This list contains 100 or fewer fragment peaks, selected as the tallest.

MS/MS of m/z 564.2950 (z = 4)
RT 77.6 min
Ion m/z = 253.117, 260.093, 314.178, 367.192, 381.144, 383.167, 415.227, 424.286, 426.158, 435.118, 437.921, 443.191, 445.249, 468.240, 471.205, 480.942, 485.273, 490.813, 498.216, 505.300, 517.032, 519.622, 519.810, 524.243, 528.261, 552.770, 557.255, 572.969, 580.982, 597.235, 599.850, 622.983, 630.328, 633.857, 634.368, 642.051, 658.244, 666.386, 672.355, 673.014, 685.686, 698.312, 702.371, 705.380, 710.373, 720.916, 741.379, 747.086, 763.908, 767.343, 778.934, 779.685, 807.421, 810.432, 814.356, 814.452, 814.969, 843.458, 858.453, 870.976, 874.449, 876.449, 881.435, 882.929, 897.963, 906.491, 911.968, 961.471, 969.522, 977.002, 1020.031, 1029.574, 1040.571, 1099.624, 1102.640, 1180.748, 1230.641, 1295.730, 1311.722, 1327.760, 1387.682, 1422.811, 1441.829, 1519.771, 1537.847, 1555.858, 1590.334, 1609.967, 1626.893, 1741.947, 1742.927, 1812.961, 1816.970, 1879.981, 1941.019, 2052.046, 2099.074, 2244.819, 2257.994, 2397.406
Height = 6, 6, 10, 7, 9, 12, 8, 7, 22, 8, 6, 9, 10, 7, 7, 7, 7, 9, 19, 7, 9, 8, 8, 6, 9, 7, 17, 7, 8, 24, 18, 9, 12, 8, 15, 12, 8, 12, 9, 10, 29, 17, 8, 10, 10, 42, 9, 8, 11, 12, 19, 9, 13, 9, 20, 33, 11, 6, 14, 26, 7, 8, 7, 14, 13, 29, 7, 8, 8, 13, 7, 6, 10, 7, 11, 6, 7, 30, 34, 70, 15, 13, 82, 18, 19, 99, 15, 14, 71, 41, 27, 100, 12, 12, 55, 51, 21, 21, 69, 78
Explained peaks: 702.371: y5, 858.453: y6, 1099.624: y8, 599.850: y9²⁺, 1327.760: y10, 720.916: y11²⁺, 480.942: y11³⁺, 1555.858: y12, 1626.893: y13, 870.976: y14²⁺, 580.982: y14³⁺, 906.491: y15²⁺, 1941.019: y16, 814.356: b8, 1422.811: y11-H2O, 1537.847: y12-H2O, 897.963: y15-NH3²⁺, 2052.046: y17-H2O
Sequence: ALEEANADLEVKIRDW(kyn)HLK
Estimated probability: 80%

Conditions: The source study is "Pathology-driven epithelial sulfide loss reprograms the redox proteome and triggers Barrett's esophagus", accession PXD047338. The sample was sourced from Homo sapiens. Sample conditions: material: esophageal biopsy. The proteins had been digested by trypsin. Measured on timsTOF Pro 2.